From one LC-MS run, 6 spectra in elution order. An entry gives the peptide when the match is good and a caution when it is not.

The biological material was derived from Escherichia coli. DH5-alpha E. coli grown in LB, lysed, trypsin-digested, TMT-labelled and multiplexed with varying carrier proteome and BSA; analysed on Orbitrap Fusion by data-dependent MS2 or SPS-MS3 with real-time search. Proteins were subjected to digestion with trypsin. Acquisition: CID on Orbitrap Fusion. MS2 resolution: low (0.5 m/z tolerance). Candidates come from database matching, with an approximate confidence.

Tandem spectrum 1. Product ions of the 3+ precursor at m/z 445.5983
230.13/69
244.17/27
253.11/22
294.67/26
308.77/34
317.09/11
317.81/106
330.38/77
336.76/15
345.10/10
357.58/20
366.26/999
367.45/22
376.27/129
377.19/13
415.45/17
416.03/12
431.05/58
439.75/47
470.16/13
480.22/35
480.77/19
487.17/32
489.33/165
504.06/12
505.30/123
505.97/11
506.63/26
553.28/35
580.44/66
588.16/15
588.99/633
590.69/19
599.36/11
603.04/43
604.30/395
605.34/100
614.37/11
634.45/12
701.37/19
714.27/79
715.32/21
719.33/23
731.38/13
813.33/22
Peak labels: [(253.11, "y2^2"), (308.77, "b3^2"), (366.26, "b4^2"), (376.27, "y1"), (377.19, "y1 iso1"), (480.22, "b6^2"), (505.30, "y2"), (604.30, "y3"), (605.34, "y3 iso1"), (714.27, "b4-NH3"), (715.32, "b4-NH3 iso1"), (719.33, "y4"), (813.33, "b5-NH3")]
Possible peptides:
- [TMT6plex]-TREDVEK[TMT6plex] (prob. 98%)
Calculated monoisotopic mass: 1333.7607 Da; Organism: Escherichia coli

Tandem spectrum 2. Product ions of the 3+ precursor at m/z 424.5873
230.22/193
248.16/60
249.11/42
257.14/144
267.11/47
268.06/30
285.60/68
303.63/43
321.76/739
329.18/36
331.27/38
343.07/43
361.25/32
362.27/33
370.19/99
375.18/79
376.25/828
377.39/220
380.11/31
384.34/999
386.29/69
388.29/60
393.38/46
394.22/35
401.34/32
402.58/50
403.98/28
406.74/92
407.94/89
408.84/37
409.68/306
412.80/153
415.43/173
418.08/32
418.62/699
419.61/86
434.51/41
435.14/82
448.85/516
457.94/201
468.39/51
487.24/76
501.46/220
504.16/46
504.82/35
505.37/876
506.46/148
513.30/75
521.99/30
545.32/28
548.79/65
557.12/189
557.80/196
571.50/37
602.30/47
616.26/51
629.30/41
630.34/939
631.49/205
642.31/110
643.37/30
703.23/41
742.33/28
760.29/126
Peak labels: [(321.76, "y3^2"), (331.27, "b1"), (370.19, "b2-H2O"), (376.25, "y1"), (377.39, "y1 iso1"), (384.34, "b5^2"), (386.29, "y4^2"), (388.29, "b2"), (418.62, "parent-H2O^3"), (448.85, "b6^2"), (501.46, "b3"), (505.37, "y2"), (506.46, "y2 iso1"), (630.34, "b4"), (631.49, "b4 iso1"), (642.31, "y3"), (643.37, "y3 iso1")]
Possible peptides:
- [TMT6plex]-TGLEHEK[TMT6plex] (prob. 99%)
Calculated monoisotopic mass: 1270.7287 Da; Organism: Escherichia coli

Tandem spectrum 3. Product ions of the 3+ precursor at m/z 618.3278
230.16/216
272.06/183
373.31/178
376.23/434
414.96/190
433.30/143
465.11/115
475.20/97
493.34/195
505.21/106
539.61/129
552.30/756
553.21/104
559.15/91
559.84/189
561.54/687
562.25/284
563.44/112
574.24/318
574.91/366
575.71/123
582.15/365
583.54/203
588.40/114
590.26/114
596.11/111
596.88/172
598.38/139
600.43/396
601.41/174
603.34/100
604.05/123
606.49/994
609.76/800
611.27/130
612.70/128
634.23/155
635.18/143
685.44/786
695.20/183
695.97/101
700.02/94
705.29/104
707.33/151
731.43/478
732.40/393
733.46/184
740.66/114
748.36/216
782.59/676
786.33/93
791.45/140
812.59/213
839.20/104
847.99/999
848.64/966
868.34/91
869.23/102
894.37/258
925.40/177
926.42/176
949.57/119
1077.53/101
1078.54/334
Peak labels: [(272.06, "y2"), (373.31, "y3"), (561.54, "y10^2"), (574.24, "b9^2"), (596.88, "y11^2"), (609.76, "b10^2"), (634.23, "y5"), (705.29, "y6"), (731.43, "b5"), (740.66, "b12^2"), (868.34, "y7"), (925.40, "y8")]
Possible peptides:
- [TMT6plex]-YGLPAPVGYAC[Carbamidomethyl]TTPR isolated at M+1 (prob. 99%)
Calculated monoisotopic mass: 1850.9552 Da; Organism: Escherichia coli

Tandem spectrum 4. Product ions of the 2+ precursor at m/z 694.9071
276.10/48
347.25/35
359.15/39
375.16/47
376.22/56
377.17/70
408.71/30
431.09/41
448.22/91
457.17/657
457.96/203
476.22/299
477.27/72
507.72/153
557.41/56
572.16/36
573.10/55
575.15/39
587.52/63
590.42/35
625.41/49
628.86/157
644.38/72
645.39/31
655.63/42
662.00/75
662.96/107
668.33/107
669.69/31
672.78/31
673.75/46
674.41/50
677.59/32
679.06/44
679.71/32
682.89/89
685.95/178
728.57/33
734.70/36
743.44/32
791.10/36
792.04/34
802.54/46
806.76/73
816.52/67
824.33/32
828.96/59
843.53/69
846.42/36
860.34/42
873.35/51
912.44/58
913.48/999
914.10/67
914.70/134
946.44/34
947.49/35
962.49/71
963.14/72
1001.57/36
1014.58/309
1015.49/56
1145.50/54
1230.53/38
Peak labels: [(276.10, "b3"), (347.25, "a4"), (359.15, "y1-NH3"), (375.16, "b4"), (376.22, "y1"), (408.71, "y5^2"), (448.22, "a5 or y6-H2O^2"), (457.17, "y6^2"), (476.22, "b5"), (477.27, "y2"), (507.72, "y7^2"), (557.41, "y8^2"), (590.42, "y3"), (685.95, "parent-H2O^2"), (816.52, "y5"), (912.44, "b9"), (913.48, "y6"), (1014.58, "y7"), (1015.49, "y7 iso1")]
Possible peptides:
- GFAVTPPELTK[TMT6plex] (prob. 99%)
Calculated monoisotopic mass: 1387.7914 Da; Organism: Escherichia coli

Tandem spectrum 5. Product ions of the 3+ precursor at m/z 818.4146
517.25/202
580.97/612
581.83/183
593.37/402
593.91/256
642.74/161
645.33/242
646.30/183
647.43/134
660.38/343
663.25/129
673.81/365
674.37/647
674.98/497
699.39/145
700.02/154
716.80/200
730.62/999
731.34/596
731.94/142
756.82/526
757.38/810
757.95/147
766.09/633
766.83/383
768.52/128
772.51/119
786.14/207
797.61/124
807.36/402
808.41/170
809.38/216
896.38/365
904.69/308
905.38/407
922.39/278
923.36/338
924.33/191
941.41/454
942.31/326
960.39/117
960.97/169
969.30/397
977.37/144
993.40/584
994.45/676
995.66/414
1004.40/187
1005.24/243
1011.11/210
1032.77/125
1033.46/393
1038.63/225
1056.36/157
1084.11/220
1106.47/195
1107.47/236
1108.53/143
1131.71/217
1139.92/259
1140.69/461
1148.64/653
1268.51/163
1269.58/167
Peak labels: [(517.25, "y4"), (580.97, "b8^2"), (673.81, "b9^2"), (730.62, "b10^2"), (766.09, "b11^2"), (809.38, "y6"), (904.69, "b13^2"), (923.36, "y7"), (924.33, "y7 iso1"), (969.30, "b14^2"), (993.40, "y16^2"), (994.45, "y8"), (1033.46, "b15^2"), (1107.47, "y9"), (1108.53, "y9 iso1"), (1139.92, "b17^2")]
Possible peptides:
- [TMT6plex]-THTGNYEQWIANYQ[Deamidated]QTLR (prob. 30%)
- [TMT6plex]-THTGNYEQWIAN[Deamidated]YQQTLR (prob. 25%)
- [TMT6plex]-THTGN[Deamidated]YEQWIANYQQTLR (prob. 20%)
- [TMT6plex]-THTGNYEQWIANYQQTLR isolated at M+1 (prob. 10%)
Organism: Escherichia coli

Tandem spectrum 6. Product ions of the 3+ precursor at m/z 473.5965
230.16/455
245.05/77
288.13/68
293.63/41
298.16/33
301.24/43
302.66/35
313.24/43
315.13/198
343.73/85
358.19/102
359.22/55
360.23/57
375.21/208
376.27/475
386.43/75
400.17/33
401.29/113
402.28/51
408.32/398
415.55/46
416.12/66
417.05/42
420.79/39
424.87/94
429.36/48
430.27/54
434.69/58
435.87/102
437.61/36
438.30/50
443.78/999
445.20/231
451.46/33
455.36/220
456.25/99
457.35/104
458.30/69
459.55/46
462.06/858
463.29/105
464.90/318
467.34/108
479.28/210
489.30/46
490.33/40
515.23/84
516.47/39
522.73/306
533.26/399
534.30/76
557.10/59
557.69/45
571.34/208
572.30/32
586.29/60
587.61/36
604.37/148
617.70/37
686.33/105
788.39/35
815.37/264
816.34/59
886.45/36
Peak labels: [(288.13, "y2"), (302.66, "y6^2"), (343.73, "b4^2"), (358.19, "y3-NH3 or y7-H2O^2"), (375.21, "y3"), (408.32, "b5^2"), (424.87, "y8^2"), (430.27, "a2"), (443.78, "b6^2"), (445.20, "y4-NH3"), (462.06, "y4"), (479.28, "b7^2"), (515.23, "y5-H2O"), (522.73, "b8^2"), (533.26, "y5"), (534.30, "y5 iso1"), (571.34, "b3"), (572.30, "b3 iso1"), (586.29, "y6-H2O"), (604.37, "y6"), (686.33, "b4"), (815.37, "b5"), (816.34, "b5 iso1"), (886.45, "b6")]
Possible peptides:
- [TMT6plex]-DLIDEAASSIR (prob. 99%)
Calculated monoisotopic mass: 1417.7616 Da; Organism: Escherichia coli